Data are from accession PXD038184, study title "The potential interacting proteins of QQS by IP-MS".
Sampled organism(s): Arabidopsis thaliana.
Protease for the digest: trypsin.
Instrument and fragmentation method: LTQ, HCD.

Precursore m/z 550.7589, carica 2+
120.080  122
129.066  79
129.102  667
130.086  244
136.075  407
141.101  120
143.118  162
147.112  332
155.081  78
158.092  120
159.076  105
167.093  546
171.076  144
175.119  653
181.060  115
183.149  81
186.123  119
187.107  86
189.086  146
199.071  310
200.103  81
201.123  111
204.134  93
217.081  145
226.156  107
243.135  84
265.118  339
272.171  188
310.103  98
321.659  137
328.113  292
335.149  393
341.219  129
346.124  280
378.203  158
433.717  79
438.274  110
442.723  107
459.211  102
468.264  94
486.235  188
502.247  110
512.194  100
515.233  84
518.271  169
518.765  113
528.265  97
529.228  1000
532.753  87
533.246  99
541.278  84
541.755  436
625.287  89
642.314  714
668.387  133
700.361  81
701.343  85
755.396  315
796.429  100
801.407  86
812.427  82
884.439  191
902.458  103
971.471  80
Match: ESELIH[+57.0215]C[+57.0215]R [good, 90%]
Mods: carbamidomethylation on H6 and carbamidomethylation on C7
Elemental formula: C44H73N15O16S
Monoisotopic mass: 1099.5080 Da
Precursor error: -4.4 ppm
Share of listed intensity explained: 49%
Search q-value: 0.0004
From protein: Chlorophyll a-b binding protein 6, chloroplastic (LHCA1, Q01667)
Organism: Arabidopsis thaliana
Neutral mass: 1099.503 Da
Residues whose order the peaks leave open: none
Explained peaks: 158.092 [y1-NH3], 175.119 [y1], 189.086 [a2], 199.071 [b2-H2O], 217.081 [b2], 243.135 [int. EL], 321.659 [y4 2+], 328.113 [b3-H2O], 335.149 [y2], 346.124 [b3], 378.203 [y5 2+], 433.717 [y6-H2O 2+], 442.723 [y6 2+], 459.211 [b4], 486.235 [y7 2+], 529.228 [y3], 541.755 [prec-H2O 2+], 625.287 [y4-NH3], 642.314 [y4], 755.396 [y5], 884.439 [y6], 971.471 [y7]